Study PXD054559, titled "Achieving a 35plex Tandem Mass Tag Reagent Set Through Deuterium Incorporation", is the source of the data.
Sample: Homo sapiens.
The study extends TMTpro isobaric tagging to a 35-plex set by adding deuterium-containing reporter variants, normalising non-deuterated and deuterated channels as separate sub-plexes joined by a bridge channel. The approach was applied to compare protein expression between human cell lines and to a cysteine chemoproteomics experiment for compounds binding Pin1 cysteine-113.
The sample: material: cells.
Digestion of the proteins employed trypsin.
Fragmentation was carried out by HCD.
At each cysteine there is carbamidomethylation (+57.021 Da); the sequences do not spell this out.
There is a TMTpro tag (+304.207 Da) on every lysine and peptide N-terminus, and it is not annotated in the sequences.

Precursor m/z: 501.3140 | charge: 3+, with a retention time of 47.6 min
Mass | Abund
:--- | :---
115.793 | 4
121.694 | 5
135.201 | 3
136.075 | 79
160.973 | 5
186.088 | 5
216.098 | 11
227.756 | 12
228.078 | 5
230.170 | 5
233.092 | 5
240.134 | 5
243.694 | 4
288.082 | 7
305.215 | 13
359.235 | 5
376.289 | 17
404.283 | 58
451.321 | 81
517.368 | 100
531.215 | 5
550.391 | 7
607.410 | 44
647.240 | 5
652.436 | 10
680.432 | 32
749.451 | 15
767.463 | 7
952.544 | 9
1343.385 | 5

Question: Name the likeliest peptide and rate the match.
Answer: VLYSQGVK (99%)

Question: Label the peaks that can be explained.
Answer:
mz,ion
517.368,b2
451.321,y1
136.075,immonium Y
404.283,b1
607.410,y3
680.432,b3
376.289,a1
749.451,b4-H2O
305.215,cleaved tag
216.098,int. SQ
652.436,a3
952.544,b6
767.463,b4
550.391,y2
186.088,int. QG

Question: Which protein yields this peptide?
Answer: RANBP2-like and GRIP domain-containing protein 1 (RGPD1, P0DJD0), residues 1043 to 1050 (other genes whose proteins hold it: 5).

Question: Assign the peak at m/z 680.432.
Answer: The identity of the m/z 680.432 peak is b3: the first 3 residues (VLY), charge 1+.